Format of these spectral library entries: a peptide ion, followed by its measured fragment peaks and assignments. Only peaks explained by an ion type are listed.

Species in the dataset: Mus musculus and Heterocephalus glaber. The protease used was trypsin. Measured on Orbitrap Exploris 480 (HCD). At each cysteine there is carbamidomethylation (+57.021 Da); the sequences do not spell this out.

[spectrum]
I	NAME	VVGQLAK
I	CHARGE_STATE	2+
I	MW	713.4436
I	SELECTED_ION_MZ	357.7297
- 516.314=999 <y5+>
- 171.149=632 <a2+>
- 615.383=490 <y6+>
- 299.172=257 <internal-GQL>
- 186.088=253 <internal-GQ>
- 218.150=195 <y2+>
- 331.235=184 <y3+>
- 129.103=153 <y1-H2O+>
- 199.145=111 <b2+>
- 285.156=105 <internal-VGQ>
- 147.113=63 <y1+>
- 459.293=36 <y4+>
- 398.241=35 <internal-VGQL>
- 200.140=33 <y2-H2O+>
- 441.283=31 <y4-H2O+>
- 499.290=31 <y5-NH3+>
- 442.269=24 <y4-NH3+>
- 130.087=16 <y1-NH3+>
- 185.128=13 <internal-LA>
- 157.134=13 <internal-LA-CO>
- 158.094=13 <internal-GQ-CO>
- 157.097=11 <internal-VG>
Chance of being right: 85%
Other possibilities: VVGQIAK, probability 10%

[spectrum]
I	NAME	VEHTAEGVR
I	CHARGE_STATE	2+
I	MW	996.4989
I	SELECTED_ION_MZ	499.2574
- 632.339=999 <y6+>
- 385.201=988 <y7++>
- 531.289=549 <y5+>
- 376.198=546 <y7-H2O++>
- 110.071=484 <imm. H>
- 769.398=481 <y7+>
- 201.125=215 <a2+>
- 366.178=185 <b3+>
- 440.717=184 <y8-H2O++>
- 460.251=177 <y4+>
- 331.211=175 <y3+>
- 490.254=152 <p-H2O++>
- 267.109=151 <internal-EH>
- 175.119=134 <y1+>
- 239.115=113 <internal-HT>
Chance of being right: 99%